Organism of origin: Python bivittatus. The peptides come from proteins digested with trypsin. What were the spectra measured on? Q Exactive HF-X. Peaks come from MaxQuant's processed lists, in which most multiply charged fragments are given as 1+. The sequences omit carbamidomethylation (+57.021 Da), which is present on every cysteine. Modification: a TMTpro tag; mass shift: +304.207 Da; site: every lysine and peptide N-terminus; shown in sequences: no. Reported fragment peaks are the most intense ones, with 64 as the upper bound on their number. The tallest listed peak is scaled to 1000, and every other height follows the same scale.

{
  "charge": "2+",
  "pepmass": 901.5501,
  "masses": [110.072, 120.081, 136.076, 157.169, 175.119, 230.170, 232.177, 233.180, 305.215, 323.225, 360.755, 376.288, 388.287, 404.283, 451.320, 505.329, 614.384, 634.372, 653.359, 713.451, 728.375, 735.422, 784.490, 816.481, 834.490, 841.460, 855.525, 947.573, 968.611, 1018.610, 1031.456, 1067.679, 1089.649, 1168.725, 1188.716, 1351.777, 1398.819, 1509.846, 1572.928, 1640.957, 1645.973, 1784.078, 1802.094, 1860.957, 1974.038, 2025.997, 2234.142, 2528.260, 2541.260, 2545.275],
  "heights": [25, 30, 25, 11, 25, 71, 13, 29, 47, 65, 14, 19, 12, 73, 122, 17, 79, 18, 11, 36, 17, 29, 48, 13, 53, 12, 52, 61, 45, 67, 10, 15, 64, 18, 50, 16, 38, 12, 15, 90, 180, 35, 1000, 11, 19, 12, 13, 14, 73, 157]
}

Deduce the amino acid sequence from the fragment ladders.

Precursor (2+) at m/z 901.5501: neutral mass 1801.086 Da.

y series read C-terminus first; origin at water plus a proton (19.018):
y1 451.320: +432.302 = K(+304.21)
y2 614.384: +163.064 = Y
y3 713.451: +99.067 = V
y4 784.490: +71.039 = A
y5 855.525: +71.035 = A
y6 968.611: +113.086 = L/I
y7 1067.679: +99.068 = V
y8 1168.725: +101.046 = T
y10 1398.819: +230.094 = possibly E + T, or M + V
Remainder from the last y ion to MH+: 403.27 = V with the terminal +304.21

b-ion ladder, read starting at the N-terminus, from a single proton (1.007):
b1 404.283: +403.276 = V with the terminal +304.21
b2 505.329: +101.046 = T
b3 634.372: +129.043 = E
b4 735.422: +101.050 = T
b5 834.490: +99.068 = V
b6 947.573: +113.083 = L/I
b7 1018.610: +71.037 = A
b8 1089.649: +71.039 = A
b9 1188.716: +99.067 = V
b10 1351.777: +163.061 = Y
Last b -> MH+ - H2O (whole peptide): 432.31 = K(+304.21)

The assignment is VTETVLAAVYK, and calculation gives its mass as 1801.085 Da. The steps do not tell L from I, so the letters chosen there are not shown by the ladders.

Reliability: confident, 99%
Assignments: 136.076 is imm(Y), 305.215 is whole tag, 376.288 is a1, 404.283 is b1, 451.320 is y1, 505.329 is b2, 614.384 is y2, 634.372 is b3, 713.451 is y3, 735.422 is b4, 784.490 is y4, 816.481 is b5-H2O, 834.490 is b5, 855.525 is y5, 947.573 is b6, 968.611 is y6, 1018.610 is b7, 1067.679 is y7, 1089.649 is b8, 1168.725 is y8, 1188.716 is b9, 1351.777 is b10, 1398.819 is y10, 1802.094 is prec